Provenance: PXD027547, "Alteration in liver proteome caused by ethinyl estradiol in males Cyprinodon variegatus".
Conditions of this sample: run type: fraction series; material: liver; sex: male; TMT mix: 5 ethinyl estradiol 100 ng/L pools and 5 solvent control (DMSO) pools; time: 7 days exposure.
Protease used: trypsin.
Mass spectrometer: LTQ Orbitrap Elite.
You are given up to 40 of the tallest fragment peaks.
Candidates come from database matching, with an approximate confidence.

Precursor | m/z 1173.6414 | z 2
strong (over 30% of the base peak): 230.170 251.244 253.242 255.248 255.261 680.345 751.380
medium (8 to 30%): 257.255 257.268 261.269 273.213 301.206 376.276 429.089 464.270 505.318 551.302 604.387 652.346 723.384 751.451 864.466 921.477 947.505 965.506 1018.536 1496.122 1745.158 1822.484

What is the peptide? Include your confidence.
(tmt)-AYSEALTAFGNGALFVEK(tmt) - near certain

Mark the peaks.
tag ion = 230.170 | a1 = 273.213 | b1 = 301.206 | y1 = 376.276 | b2 = 464.270 | y2 = 505.318 | b3 = 551.302 | y3 = 604.387 | a4 = 652.346 | b4 = 680.345 | a5 = 723.384 | b5 = 751.380 | y4 = 751.451 | b6 = 864.466 | b7-H2O = 947.505 | b7 = 965.506 | b8-H2O = 1018.536

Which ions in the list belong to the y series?
y1, y2, y3 and y4.

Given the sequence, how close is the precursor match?
m/z calculated: 1173.6409. Resulting error: +0.4 ppm.